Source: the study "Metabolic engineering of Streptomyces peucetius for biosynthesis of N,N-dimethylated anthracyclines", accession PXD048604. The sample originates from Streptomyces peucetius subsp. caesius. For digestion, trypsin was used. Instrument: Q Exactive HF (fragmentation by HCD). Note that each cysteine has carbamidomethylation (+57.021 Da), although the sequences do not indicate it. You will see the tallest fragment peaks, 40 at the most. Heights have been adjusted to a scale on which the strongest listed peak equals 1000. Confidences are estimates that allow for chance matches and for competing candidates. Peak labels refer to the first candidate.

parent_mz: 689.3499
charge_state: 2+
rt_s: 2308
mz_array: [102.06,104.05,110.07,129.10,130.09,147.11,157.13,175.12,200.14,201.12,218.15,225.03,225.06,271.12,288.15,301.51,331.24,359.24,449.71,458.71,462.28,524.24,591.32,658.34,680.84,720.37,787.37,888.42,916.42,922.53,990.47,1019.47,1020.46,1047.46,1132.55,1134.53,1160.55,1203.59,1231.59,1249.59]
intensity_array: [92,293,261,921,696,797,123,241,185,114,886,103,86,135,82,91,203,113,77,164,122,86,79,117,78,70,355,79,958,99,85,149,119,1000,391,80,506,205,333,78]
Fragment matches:
147.11	y1
218.15	y2
331.24	y3
462.28	y4
591.32	y5
720.37	y6
288.15	b2
658.34	b5
787.37	b6
916.42	b7
458.71	b7²⁺
1047.46	b8
524.24	b8²⁺
1160.55	b9
1231.59	b10
129.10	y1-H2O
130.09	y1-NH3
200.14	y2-H2O
201.12	y2-NH3
271.12	b2-NH3
449.71	b7-H2O²⁺
1019.47	a8
1132.55	a9
1203.59	a10
680.84	precursor-NH3²⁺
102.06	imm(E)
104.05	imm(M)
Candidates, best first:
#1 MREQLEEMLAK | 99%
Mods: none; Formula: C57H100N16O19S2; Calculated mass: 1376.6792 Da; Error: +4.4 ppm; Backbone bonds with an ion: 7 of 10; Precursor neutral mass: 1376.685 Da; Order not fixed by the main ion series: M1-R2, E3-L5